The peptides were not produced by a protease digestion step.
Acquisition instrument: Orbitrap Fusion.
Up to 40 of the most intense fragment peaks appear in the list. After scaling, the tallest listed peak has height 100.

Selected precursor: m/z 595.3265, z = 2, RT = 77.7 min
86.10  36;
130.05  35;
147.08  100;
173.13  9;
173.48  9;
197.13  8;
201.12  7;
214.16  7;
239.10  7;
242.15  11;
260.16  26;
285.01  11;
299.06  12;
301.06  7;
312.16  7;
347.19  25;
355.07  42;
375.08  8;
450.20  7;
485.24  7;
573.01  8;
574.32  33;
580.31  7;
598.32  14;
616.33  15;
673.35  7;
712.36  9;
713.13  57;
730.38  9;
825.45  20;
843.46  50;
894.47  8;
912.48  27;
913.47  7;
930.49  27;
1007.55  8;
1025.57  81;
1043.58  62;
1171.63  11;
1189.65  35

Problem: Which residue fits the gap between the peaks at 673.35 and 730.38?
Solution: Gap 57.03: glycine (G), residue mass 57.02.

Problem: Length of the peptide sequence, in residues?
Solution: The peptide is 12 residues long.

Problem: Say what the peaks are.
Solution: y1 = 147.08; y2 = 260.16; y3 = 347.19; y6 = 574.32; b2 = 242.15; b6 = 616.33; b7 = 673.35; b8 = 730.38; b9 = 843.46; b10 = 930.49; b11 = 1043.58; y1-NH3 = 130.05; b3-NH3 = 312.16; b5-H2O = 485.24; b6-H2O = 598.32; b8-H2O = 712.36; b9-H2O = 825.45; b10-H2O = 912.48; b10-NH3 = 913.47; b11-H2O = 1025.57; a2 = 214.16; prec = 1189.65; internal LS-CO = 173.13; internal LS = 201.12; imm. L/I = 86.10

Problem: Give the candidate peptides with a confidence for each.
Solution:
* QLSSSIGGLSLQ: 0.99